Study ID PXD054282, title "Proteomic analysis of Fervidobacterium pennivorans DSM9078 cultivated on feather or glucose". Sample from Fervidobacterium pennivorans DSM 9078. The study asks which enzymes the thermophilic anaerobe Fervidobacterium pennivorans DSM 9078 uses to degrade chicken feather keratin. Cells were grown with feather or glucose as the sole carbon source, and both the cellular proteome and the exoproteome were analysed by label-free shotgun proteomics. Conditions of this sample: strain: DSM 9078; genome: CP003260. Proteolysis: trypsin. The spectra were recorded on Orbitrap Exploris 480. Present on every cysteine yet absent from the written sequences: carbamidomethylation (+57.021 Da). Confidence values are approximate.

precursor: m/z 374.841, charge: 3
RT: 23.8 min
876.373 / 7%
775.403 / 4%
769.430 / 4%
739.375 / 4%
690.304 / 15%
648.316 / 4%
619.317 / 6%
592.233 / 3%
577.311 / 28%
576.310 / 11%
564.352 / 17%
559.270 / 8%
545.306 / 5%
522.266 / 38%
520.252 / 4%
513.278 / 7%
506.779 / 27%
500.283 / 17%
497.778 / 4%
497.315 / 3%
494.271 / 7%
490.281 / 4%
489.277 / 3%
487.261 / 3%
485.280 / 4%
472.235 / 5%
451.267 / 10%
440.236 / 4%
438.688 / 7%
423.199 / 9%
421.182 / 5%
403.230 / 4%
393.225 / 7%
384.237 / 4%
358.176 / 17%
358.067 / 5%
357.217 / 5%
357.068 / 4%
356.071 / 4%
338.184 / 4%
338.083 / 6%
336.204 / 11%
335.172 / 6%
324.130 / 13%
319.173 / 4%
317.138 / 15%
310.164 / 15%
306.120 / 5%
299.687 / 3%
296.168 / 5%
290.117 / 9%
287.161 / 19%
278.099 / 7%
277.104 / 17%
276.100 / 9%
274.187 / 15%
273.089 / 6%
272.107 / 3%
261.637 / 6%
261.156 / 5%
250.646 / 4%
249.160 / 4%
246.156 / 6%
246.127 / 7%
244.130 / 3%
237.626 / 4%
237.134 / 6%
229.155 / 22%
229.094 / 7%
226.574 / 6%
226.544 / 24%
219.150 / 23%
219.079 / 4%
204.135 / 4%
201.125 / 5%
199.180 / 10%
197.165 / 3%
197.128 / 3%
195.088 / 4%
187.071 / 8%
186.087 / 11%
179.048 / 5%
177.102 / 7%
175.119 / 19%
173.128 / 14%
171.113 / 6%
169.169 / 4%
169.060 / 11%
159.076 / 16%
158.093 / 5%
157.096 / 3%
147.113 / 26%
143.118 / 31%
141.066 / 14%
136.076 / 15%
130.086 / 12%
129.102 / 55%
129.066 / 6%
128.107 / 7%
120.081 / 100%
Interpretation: FVGEMSHGMK
Confidence: 99%
PTMs: none
Calculated mass: 1121.4998 Da
Explained intensity: 25%
Cleavages seen: 6 of 9
Source protein: ABC-type multidrug transport system, ATPase component (Ferpe_0801, H9UBM4)
Taxon: Fervidobacterium pennivorans
Peak annotations: immonium F at 120.081 | y(1)-H2O at 129.102 | y(1)-NH3 at 130.086 | y(1) at 147.113 | a(2) at 219.150 | y(3) at 335.172 | y(8) 2+ at 438.688 | y(4) at 472.235 | y(5) at 559.270 | y(6) at 690.304 | y(8) at 876.373